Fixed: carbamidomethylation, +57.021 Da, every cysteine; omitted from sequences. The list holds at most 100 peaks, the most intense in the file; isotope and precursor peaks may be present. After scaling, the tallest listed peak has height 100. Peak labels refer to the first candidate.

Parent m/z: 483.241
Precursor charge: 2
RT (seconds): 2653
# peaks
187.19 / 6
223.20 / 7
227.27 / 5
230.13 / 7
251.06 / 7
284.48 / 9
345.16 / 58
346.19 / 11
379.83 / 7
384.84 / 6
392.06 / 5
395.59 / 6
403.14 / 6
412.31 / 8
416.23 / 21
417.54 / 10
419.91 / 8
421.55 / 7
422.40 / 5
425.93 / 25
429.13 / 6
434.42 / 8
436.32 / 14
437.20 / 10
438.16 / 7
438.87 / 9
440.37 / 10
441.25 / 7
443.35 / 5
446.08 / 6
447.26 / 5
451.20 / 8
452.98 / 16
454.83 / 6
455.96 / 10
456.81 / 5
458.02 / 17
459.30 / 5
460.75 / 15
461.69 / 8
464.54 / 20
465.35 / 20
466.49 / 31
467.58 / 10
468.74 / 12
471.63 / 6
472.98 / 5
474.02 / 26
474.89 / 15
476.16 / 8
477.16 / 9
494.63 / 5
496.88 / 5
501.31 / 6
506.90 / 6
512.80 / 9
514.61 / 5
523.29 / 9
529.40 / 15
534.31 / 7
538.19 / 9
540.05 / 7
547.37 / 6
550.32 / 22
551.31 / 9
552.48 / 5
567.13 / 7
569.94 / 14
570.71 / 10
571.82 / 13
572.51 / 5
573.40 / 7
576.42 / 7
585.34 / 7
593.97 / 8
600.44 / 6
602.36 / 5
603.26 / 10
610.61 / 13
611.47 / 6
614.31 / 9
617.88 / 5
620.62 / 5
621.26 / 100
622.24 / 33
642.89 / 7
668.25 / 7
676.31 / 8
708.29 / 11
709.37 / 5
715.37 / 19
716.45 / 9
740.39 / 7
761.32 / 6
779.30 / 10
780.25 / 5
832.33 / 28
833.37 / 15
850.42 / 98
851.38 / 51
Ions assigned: 187.19 is y2 +AP; 345.16 is y4 +SA; 416.23 is y5 +A; 529.40 is y6 +L; 715.37 is y7 +W; 251.06 is b2 +SY; 437.20 is b3 +W; 550.32 is b4 +L; 621.26 is b5 +A; 708.29 is b6 +S; 779.30 is b7 +A; 850.42 is b8 +A; 603.26 is b5-H2O; 761.32 is b7-H2O; 832.33 is b8-H2O; 223.20 is a2; 551.31 is b4 M+1; 622.24 is b5 M+1; 709.37 is b6 M+1; 716.45 is y7 M+1; 780.25 is b7 M+1; 833.37 is b8-H2O M+1; 851.38 is b8 M+1
Peptide: SYWLASAAP
Conf.: almost certain, 99%
Monoisotopic mass: 964.4654 Da | Intensity explained: 45% | Bonds covered: 7 of 8 | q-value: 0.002 | Precursor neutral mass: 964.467 Da | Termini: one end was not made by the enzyme

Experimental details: Organism(s): Homo sapiens. Conditions of this sample: material: epiretinal membrane; clinical group: idiopathic epiretinal membrane. The peptides result from digestion with trypsin. MS instrument: Orbitrap Fusion | fragmentation: CID. The fragment scans are low resolution (about ±0.5 m/z).